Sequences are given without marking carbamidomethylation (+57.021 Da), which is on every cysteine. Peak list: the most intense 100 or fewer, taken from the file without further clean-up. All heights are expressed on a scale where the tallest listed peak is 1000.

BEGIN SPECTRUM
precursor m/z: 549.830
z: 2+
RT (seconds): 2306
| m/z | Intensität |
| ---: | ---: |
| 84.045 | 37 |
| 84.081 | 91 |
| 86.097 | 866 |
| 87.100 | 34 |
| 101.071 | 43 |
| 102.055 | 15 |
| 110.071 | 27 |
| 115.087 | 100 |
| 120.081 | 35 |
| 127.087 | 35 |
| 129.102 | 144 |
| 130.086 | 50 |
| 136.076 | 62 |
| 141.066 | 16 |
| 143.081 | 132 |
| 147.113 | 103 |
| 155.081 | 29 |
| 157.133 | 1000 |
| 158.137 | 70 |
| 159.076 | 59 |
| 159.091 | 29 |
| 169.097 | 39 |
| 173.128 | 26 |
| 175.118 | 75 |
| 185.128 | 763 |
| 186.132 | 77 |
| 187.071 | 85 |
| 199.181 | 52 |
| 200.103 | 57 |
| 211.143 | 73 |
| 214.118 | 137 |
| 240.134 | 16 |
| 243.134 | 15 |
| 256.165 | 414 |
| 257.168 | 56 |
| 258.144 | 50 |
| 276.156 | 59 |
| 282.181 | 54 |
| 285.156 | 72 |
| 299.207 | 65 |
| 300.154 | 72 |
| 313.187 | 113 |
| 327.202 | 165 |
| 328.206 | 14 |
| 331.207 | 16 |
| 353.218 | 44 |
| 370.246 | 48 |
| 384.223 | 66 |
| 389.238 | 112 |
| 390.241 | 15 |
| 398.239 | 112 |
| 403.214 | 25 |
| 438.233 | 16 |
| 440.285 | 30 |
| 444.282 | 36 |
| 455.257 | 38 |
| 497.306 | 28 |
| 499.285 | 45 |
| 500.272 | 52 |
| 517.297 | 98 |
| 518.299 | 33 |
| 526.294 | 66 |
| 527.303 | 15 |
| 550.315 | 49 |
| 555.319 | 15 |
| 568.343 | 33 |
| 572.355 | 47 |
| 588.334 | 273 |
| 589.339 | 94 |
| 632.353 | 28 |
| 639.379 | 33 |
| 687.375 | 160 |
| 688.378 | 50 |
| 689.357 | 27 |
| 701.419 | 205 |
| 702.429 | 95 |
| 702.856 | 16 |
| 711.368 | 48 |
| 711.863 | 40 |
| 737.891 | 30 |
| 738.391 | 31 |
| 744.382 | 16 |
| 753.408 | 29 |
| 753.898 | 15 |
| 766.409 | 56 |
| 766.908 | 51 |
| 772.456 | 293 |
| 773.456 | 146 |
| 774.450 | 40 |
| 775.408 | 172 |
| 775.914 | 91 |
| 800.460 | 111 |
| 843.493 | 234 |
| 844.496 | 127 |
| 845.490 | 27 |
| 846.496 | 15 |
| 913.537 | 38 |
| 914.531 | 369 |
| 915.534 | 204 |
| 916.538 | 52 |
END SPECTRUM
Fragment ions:
147.113: y1 +K
276.156: y2 +E
389.238: y3 +I
517.297: y4 +Q
588.334: y5 +A
701.419: y6 +L
772.456: y7 +A
843.493: y8 +A
914.531: y9 +A
185.128: b2 +AL
256.165: b3 +A
327.202: b4 +A
398.239: b5 +A
129.102: y1-H2O
130.086: y1-NH3
258.144: y2-H2O
499.285: y4-H2O
500.272: y4-NH3
157.133: a2
299.207: a4
370.246: a5
115.087: internal AA-CO
143.081: internal AA
200.103: internal AQ
214.118: internal AAA
243.134: internal IE
313.187: internal LAQ
384.223: internal ALAQ
84.045: immonium E-H2O
84.081: immonium K-NH3
86.097: immonium L/I
101.071: immonium Q
102.055: immonium E
87.100: immonium L/I iso1
158.137: a2 iso1
186.132: b2 iso1
257.168: b3 iso1
328.206: b4 iso1
390.241: y3 iso1
518.299: y4 iso1
589.339: y5 iso1
773.456: y7 iso1
844.496: y8 iso1
915.534: y9 iso1
916.538: y9 iso2
Interpretation: ALAAALAQIEK
Confidence in the match: 99%
Modifications: none
Chemical formula: C49H87N13O15
Bonds covered: 9 of 10
Observed mass: 1097.645 Da
Looks chimeric with: GELIDQLGVR (2+), giving y1 175.118, b2 187.071, b3 300.154, y3 331.207, y5 572.355, y6 687.375, y7 800.460

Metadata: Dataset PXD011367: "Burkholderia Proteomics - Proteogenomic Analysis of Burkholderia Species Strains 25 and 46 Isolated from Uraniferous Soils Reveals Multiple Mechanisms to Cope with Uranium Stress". The origin of the sample is Burkholderia sp. H5.7(2011). Conditions of this sample: strain: SRS-46; genome: SAMN08567954; material: cells; treatment: uranyl nitrate; dose: 1000 µM uranium; time: 1 day; medium: 4 M medium with 0.04% yeast extract. Digested with trypsin. Spectra were acquired on Q Exactive.